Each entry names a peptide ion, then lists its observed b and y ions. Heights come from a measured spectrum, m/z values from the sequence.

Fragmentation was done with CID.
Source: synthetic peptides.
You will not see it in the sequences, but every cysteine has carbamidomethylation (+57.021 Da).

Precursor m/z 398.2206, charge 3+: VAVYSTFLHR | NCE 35
{171.113, 9} (b2)
{270.181, 2} (b3)
{312.178, 1} (y2)
{380.709, 5} (y6(2+))
{425.262, 2} (y3)
{462.240, 17} (y7(2+))
{511.775, 100} (y8(2+))
{547.293, 21} (y9(2+))
{760.410, 2} (y6)

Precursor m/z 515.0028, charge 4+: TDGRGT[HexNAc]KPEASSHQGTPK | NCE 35
{244.166, 3} (y2)
{265.650, 1} (y5(2+))
{380.188, 4} (y11(3+))
{402.235, 3} (y4)
{406.198, 1} (b10(3+))
{456.730, 13} (y9(2+))
{460.228, 18} (b7(2+))
{464.220, 100} (b12(3+))
{508.754, 3} (b8(2+))
{530.293, 5} (y5)
{552.592, 6} (b14(3+))
{569.778, 12} (y11(2+))
{571.599, 2} (b15(3+))
{605.282, 6} (b16(3+))
{614.310, 5} (y16(3+))
{637.633, 2} (b17(3+))
{652.652, 2} (y17(3+))
{764.355, 4} (b13(2+))

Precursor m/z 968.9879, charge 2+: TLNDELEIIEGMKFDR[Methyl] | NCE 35
{329.182, 4} (b3)
{444.209, 3} (b4)
{451.230, 12} (y3)
{505.260, 3} (y8(2+))
{561.802, 3} (y9(2+))
{573.251, 6} (b5)
{579.325, 13} (y4)
{626.324, 11} (y10(2+))
{682.866, 12} (y11(2+))
{686.336, 14} (b6)
{710.365, 10} (y5)
{743.877, 4} (b13(2+))
{747.387, 29} (y12(2+))
{767.387, 73} (y6)
{804.901, 15} (y13(2+))
{815.378, 21} (b7)
{861.922, 23} (y14(2+))
{896.429, 65} (y7)
{928.462, 35} (b8)
{1009.514, 100} (y8)
{1041.546, 8} (b9)
{1122.598, 76} (y9)
{1170.589, 7} (b10)
{1227.610, 11} (b11)
{1251.640, 45} (y10)
{1358.651, 4} (b12)
{1364.724, 15} (y11)
{1493.767, 7} (y12)
{1608.794, 4} (y13)
{1633.814, 4} (b14)
{1722.837, 5} (y14)
{1748.841, 14} (b15)

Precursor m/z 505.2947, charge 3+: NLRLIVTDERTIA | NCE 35
{203.139, 1} (y2)
{305.705, 4} (b5(2+))
{352.682, 3} (y6(2+))
{355.240, 13} (b6(2+))
{384.235, 1} (b3)
{403.206, 19} (y7(2+))
{405.763, 12} (b7(2+))
{452.740, 8} (y8(2+))
{460.288, 18} (y4)
{463.277, 9} (b8(2+))
{497.319, 8} (b4)
{527.798, 3} (b9(2+))
{589.330, 6} (y5)
{605.849, 4} (b10(2+))
{610.404, 11} (b5)
{643.875, 8} (y11(2+))
{656.373, 27} (b11(2+))
{704.357, 15} (y6)
{709.472, 12} (b6)
{712.915, 100} (b12(2+))
{805.405, 11} (y7)
{810.520, 2} (b7)
{904.473, 2} (y8)

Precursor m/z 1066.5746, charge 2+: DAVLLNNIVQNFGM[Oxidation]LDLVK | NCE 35
{359.265, 11} (y3)
{399.224, 18} (b4)
{474.292, 29} (y4)
{512.308, 25} (b5)
{587.376, 32} (y5)
{626.351, 14} (b6)
{640.339, 11} (y11(2+))
{696.881, 7} (y12(2+))
{734.412, 18} (y6)
{740.394, 18} (b7)
{791.433, 100} (y7)
{810.924, 4} (y14(2+))
{853.478, 46} (b8)
{867.466, 21} (y15(2+))
{924.008, 36} (y16(2+))
{938.502, 75} (y8)
{952.546, 46} (b9)
{973.543, 11} (y17(2+))
{1009.061, 7} (y18(2+))
{1052.544, 89} (y9)
{1080.605, 11} (b10)
{1180.603, 79} (y10)
{1194.648, 18} (b11)
{1279.672, 100} (y11)
{1341.716, 46} (b12)
{1392.755, 29} (y12)
{1398.738, 7} (b13)
{1506.798, 29} (y13)
{1545.773, 7} (b14)
{1620.841, 29} (y14)
{1658.857, 25} (b15)
{1733.925, 11} (y15)
{1773.884, 25} (b16)
{1886.968, 7} (b17)
{1986.036, 11} (b18)

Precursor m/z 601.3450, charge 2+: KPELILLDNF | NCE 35
{226.155, 3} (b2)
{280.129, 17} (y2)
{355.198, 2} (b3)
{395.156, 25} (y3)
{404.271, 5} (b7(2+))
{461.784, 8} (b8(2+))
{468.282, 15} (b4)
{508.240, 28} (y4)
{518.805, 44} (b9(2+))
{581.366, 59} (b5)
{621.324, 37} (y5)
{694.450, 61} (b6)
{734.408, 9} (y6)
{807.534, 100} (b7)
{847.492, 2} (y7)
{922.561, 47} (b8)
{976.535, 2} (y8)
{1036.604, 33} (b9)

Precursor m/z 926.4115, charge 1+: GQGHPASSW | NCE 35
{379.161, 5} (y3)
{380.168, 43} (b4)
{477.220, 5} (b5)
{547.251, 100} (y5)
{548.258, 39} (b6)
{635.290, 35} (b7)
{684.310, 10} (y6)
{722.322, 67} (b8)
{741.331, 29} (y7)

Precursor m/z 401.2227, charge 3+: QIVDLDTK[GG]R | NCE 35
{175.119, 7} (y1)
{209.132, 2} (y2(2+))
{242.150, 6} (b2)
{259.656, 45} (y3(2+))
{317.169, 40} (y4(2+))
{373.711, 100} (y5(2+))
{417.257, 15} (y2)
{431.225, 97} (y6(2+))
{456.245, 19} (b4)
{480.759, 52} (y7(2+))
{518.305, 24} (y3)
{537.301, 3} (y8(2+))
{569.329, 4} (b5)
{633.331, 10} (y4)
{684.356, 6} (b6)
{746.416, 1} (y5)

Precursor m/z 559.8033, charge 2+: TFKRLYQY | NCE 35
{182.081, 8} (y1)
{249.123, 19} (b2)
{310.140, 8} (y2)
{377.218, 3} (b3)
{405.237, 5} (b6(2+))
{435.745, 41} (y6(2+))
{469.266, 100} (b7(2+))
{473.203, 5} (y3)
{509.279, 22} (y7(2+))
{533.319, 24} (b4)
{646.404, 19} (b5)
{742.388, 22} (y5)
{809.467, 46} (b6)
{870.483, 41} (y6)
{937.525, 11} (b7)

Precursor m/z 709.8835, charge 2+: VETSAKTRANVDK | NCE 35
{229.118, 2} (b2)
{262.140, 2} (y2)
{361.208, 2} (y3)
{475.251, 3} (y4)
{488.235, 2} (b5)
{529.783, 2} (b10(2+))
{545.304, 4} (y10(2+))
{546.288, 4} (y5)
{579.317, 3} (b11(2+))
{595.828, 45} (y11(2+))
{616.330, 1} (b6)
{636.831, 100} (b12(2+))
{660.349, 13} (y12(2+))
{702.389, 1} (y6)
{717.378, 1} (b7)
{803.437, 12} (y7)
{873.479, 3} (b8)
{931.532, 6} (y8)
{944.516, 4} (b9)
{1002.569, 3} (y9)
{1058.559, 4} (b10)
{1089.601, 3} (y10)
{1157.627, 6} (b11)
{1190.649, 3} (y11)
{1272.654, 6} (b12)

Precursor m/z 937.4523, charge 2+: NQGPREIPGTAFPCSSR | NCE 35
{349.183, 2} (y3)
{397.183, 1} (b4)
{475.246, 1} (b9(2+))
{491.724, 2} (y9(2+))
{509.214, 2} (y4)
{525.770, 3} (b10(2+))
{540.251, 2} (y10(2+))
{553.284, 7} (b5)
{561.289, 2} (b11(2+))
{606.266, 23} (y5)
{634.823, 1} (b12(2+))
{661.314, 2} (y12(2+))
{682.327, 16} (b6)
{683.349, 2} (b13(2+))
{739.364, 3} (y13(2+))
{753.335, 12} (y6)
{787.891, 14} (y14(2+))
{795.411, 24} (b7)
{806.880, 3} (b15(2+))
{816.402, 19} (y15(2+))
{824.372, 11} (y7)
{880.431, 9} (y16(2+))
{892.464, 9} (b8)
{925.420, 4} (y8)
{949.485, 2} (b9)
{982.441, 7} (y9)
{1050.533, 4} (b10)
{1079.494, 100} (y10)
{1121.570, 16} (b11)
{1192.578, 34} (y11)
{1268.638, 55} (b12)
{1321.620, 16} (y12)
{1365.691, 2} (b13)
{1525.722, 3} (b14)
{1612.754, 2} (b15)
{1699.786, 8} (b16)